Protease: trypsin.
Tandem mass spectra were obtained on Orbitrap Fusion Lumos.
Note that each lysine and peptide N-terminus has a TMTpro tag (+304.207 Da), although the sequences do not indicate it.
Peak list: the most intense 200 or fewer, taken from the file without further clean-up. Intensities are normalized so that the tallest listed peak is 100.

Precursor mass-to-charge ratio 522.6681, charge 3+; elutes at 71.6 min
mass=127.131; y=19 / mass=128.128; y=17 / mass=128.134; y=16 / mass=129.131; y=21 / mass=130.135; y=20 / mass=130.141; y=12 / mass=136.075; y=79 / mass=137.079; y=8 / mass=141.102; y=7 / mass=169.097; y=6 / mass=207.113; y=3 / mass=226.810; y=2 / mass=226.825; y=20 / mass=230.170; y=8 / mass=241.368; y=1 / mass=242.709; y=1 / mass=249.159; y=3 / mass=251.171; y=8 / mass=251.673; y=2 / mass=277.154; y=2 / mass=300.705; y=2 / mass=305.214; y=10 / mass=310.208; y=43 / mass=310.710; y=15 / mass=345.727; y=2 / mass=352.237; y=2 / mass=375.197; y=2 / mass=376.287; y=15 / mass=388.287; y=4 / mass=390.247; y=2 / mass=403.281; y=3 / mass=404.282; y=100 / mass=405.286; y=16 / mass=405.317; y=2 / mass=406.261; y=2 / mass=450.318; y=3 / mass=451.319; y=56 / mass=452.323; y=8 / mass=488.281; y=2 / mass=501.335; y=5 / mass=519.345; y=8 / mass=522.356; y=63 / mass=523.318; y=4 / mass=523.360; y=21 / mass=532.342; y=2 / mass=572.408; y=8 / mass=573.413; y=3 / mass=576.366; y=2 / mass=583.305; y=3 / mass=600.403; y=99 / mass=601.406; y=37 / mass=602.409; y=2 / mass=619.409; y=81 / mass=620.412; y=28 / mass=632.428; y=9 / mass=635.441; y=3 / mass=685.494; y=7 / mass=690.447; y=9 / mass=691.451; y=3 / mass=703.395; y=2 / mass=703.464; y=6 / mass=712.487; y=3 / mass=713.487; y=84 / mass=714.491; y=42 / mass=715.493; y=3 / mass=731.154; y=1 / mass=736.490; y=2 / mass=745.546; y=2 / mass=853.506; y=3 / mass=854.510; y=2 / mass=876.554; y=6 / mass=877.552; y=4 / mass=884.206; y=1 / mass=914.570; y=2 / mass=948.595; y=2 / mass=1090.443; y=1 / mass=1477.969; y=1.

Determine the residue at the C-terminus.
K (lysine).

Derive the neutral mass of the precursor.
1564.982 Da, which is the difference m/z − 1.00728 multiplied by 3.

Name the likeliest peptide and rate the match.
{"VPVIYAPAK": 0.99}

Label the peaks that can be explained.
[(404.282, "b1"), (600.403, "b3"), (713.487, "b4"), (619.409, "y3"), (136.075, "imm Y"), (451.319, "y1"), (310.208, "y3(2+)"), (714.491, "b4 isotope"), (601.406, "b3 isotope"), (620.412, "y3 isotope"), (129.131, "tag reporter"), (130.135, "tag reporter"), (127.131, "tag reporter"), (128.128, "tag reporter"), (128.134, "tag reporter"), (405.286, "b1 isotope"), (310.710, "y3(2+) isotope"), (376.287, "a1"), (130.141, "tag reporter"), (305.214, "cleaved tag"), (690.447, "y4"), (137.079, "imm Y isotope"), (452.323, "y1 isotope"), (572.408, "a3"), (141.102, "internal AP-CO"), (685.494, "a4"), (876.554, "b5"), (169.097, "internal AP"), (501.335, "b2"), (877.552, "b5 isotope"), (573.413, "a3 isotope"), (691.451, "y4 isotope"), (715.493, "b4 2nd isotope"), (249.159, "internal IY-CO"), (853.506, "y5"), (602.409, "b3 2nd isotope"), (277.154, "internal IY"), (345.727, "y4(2+)"), (854.510, "y5 isotope")]
Further peaks fit a co-eluting peptide: TLLAQTIAK/3 at m/z 523.01, with b2 519.345, y2 522.356, b3 632.428, y3 635.441, b4 703.464, y4 736.490